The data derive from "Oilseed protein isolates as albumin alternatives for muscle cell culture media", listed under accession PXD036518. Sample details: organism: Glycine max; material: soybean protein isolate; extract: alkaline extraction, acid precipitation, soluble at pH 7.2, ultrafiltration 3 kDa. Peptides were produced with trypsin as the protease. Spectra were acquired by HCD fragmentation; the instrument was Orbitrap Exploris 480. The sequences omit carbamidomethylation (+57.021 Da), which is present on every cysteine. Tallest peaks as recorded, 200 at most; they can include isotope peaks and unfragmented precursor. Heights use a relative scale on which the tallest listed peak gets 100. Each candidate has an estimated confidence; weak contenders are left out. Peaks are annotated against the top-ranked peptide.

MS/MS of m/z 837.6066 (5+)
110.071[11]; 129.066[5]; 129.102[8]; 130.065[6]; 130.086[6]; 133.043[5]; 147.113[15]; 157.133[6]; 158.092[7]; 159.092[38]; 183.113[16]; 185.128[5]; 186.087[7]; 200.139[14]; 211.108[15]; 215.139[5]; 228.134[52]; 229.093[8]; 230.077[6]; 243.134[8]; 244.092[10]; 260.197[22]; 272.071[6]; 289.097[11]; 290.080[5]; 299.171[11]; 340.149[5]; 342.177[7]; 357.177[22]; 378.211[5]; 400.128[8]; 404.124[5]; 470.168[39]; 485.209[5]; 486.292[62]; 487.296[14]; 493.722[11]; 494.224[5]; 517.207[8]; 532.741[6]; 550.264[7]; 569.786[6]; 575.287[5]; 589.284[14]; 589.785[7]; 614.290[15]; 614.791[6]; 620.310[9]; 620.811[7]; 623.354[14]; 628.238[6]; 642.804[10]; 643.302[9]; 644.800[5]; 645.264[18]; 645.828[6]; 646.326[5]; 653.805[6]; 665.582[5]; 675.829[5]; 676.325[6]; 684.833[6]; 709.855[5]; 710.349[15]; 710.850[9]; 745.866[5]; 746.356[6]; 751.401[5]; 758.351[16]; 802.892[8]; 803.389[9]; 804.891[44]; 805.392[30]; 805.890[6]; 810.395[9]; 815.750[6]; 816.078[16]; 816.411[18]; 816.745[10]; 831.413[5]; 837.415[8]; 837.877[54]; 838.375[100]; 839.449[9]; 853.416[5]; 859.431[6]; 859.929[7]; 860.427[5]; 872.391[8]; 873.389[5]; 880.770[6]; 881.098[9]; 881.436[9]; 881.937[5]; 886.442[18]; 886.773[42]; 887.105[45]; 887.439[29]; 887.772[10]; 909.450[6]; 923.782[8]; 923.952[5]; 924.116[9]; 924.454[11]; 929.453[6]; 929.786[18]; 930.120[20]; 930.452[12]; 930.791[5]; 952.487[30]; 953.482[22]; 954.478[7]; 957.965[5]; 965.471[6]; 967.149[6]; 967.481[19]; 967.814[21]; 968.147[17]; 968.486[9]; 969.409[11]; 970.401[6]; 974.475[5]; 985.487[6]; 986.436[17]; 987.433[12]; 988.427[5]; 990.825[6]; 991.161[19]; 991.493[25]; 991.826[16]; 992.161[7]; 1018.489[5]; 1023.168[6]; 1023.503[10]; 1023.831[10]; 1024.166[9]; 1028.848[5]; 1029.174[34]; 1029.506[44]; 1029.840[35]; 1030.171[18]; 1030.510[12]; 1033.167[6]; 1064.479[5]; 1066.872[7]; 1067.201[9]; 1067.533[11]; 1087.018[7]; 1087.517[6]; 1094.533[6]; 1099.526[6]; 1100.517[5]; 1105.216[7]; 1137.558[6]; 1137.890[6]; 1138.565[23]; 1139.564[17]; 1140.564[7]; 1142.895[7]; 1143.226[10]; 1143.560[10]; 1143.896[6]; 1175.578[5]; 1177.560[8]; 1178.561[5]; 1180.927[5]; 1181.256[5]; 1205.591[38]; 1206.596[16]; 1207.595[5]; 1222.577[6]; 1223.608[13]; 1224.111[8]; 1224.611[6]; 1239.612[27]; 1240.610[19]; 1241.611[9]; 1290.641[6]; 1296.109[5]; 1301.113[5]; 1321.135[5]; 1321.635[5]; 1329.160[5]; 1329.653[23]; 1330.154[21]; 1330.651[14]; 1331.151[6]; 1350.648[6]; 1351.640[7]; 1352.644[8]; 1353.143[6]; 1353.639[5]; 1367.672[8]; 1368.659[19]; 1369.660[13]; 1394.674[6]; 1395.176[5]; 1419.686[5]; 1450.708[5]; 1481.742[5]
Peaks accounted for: immonium H 110.071, y1-H2O 129.102, y1-NH3 130.086, immonium C(cam) 133.043, y1 147.113, internal-AL-CO 157.133, internal-NA-CO 158.092, immonium W 159.092, internal-AL 185.128, internal-NA 186.087, a2 200.139, b2-NH3 211.108, internal-LE-CO 215.139, b2 228.134, internal-NN 229.093, internal-LE 243.134, internal-NE 244.092, y2 260.197, internal-EC-H2O 272.071, internal-CQ 289.097, internal-EC 290.080, internal-LNA 299.171, b3-NH3 340.149, internal-LNN 342.177, b3 357.177, internal-NEC 404.124, y4 486.292, y4 isotope 487.296, b4 517.207, y9²⁺ 569.786, y10²⁺ 620.310, y10²⁺ isotope 620.811, y5 623.354, b5-NH3 628.238, b5 645.264, y11-H2O²⁺ 675.829, y11-NH3²⁺ 676.325, y11²⁺ 684.833, y6 751.401, b6 758.351, y21³⁺ 816.078, y21³⁺ isotope 816.411, y21³⁺ 2nd isotope 816.745, b7 872.391, b7 isotope 873.389, y23³⁺ 886.773, y23³⁺ isotope 887.105, y23³⁺ 2nd isotope 887.439, y23³⁺ 3rd isotope 887.772, y24³⁺ 929.786, y24³⁺ isotope 930.120, y24³⁺ 2nd isotope 930.452, y24³⁺ 3rd isotope 930.791, y8 952.487, y8 isotope 953.482, y8 2nd isotope 954.478, y25³⁺ 967.481, y25³⁺ isotope 967.814, y25³⁺ 2nd isotope 968.147, y25³⁺ 3rd isotope 968.486, b8-NH3 969.409, b8 986.436, b8 isotope 987.433, y26³⁺ 991.161, y26³⁺ isotope 991.493, y26³⁺ 2nd isotope 991.826, y26³⁺ 3rd isotope 992.161, y18-H2O²⁺ 1018.489, y27³⁺ 1029.174, y27³⁺ isotope 1029.506, y27³⁺ 2nd isotope 1029.840, y27³⁺ 3rd isotope 1030.171, y28³⁺ 1066.872, y28³⁺ isotope 1067.201, y28³⁺ 2nd isotope 1067.533, b9 1099.526, y9 1138.565, y9 isotope 1139.564, y9 2nd isotope 1140.564, y30³⁺ 1142.895, y30³⁺ isotope 1143.226, y30³⁺ 2nd isotope 1143.560, y30³⁺ 3rd isotope 1143.896, y10-NH3 1222.577, y21²⁺ 1223.608, y21²⁺ isotope 1224.111, y21²⁺ 2nd isotope 1224.611, y10 1239.612, y10 isotope 1240.610, y10 2nd isotope 1241.611, y23-NH3²⁺ 1321.135, y23-NH3²⁺ isotope 1321.635, y23²⁺ 1329.653, y23²⁺ isotope 1330.154, y23²⁺ 2nd isotope 1330.651, y23²⁺ 3rd isotope 1331.151, y11-H2O 1350.648, y11-NH3 1351.640, y11-NH3 isotope 1352.644, y11-NH3 2nd isotope 1353.639, y11 1368.659, y11 isotope 1369.660, y25²⁺ 1450.708, y12 1481.742
Best hit: LNECQLNNLNALEPDHRVESEGGLIQ[Deamidated]TWNSQHPELK, probability 70%; alternatively LNECQLNNLNALEPDHR[Deamidated]VESEGGLIQTWNSQHPELK, probability 10%
Positional isomers that this scan does not fully resolve.